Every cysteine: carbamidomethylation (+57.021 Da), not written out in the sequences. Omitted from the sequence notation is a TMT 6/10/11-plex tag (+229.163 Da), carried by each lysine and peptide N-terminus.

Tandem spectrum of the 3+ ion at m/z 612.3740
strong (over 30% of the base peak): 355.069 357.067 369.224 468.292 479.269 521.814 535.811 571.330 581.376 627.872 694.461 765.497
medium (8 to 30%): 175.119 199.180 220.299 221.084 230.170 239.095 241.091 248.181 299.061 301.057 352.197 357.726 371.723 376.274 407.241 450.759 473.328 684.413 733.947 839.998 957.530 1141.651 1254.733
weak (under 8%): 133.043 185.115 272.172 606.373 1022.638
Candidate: RLNEASGLALIVPPR
Estimated confidence: 99%
Modifications: only the fixed ones | Monoisotopic mass: 1834.0992 Da | Share of listed intensity explained: 72% | Backbone bonds with an ion: 11 of 14 | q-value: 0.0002 | Source protein: Ferrous iron transport protein B (feoB, A0ABX6NLI3) | Protein positions: 194-208 | Neutral mass: 1834.100 Da
Marked peaks: 571.330 [b9²⁺], 369.224 [y3], 627.872 [b10²⁺], 468.292 [y4], 581.376 [y5], 535.811 [b8²⁺], 694.461 [y6], 479.269 [b7²⁺], 765.497 [y7], 352.197 [y3-NH3], 684.413 [b11²⁺], 175.119 [y1], 371.723 [b4²⁺], 957.530 [b7], 1141.651 [b9], 733.947 [b12²⁺], 1254.733 [b10], 407.241 [b5²⁺], 230.170 [intact tag], 450.759 [b6²⁺], 185.115 [y3²⁺], 1022.638 [y10], 272.172 [y2], 606.373 [prec-H2O³⁺]

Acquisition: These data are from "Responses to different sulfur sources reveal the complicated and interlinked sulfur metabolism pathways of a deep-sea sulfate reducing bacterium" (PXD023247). This one is from Oceanidesulfovibrio marinus. The sample: run type: fraction series; strain: CS1; material: cells. Enzymatic digestion was performed using trypsin. Data were collected with HCD fragmentation on Q Exactive Plus.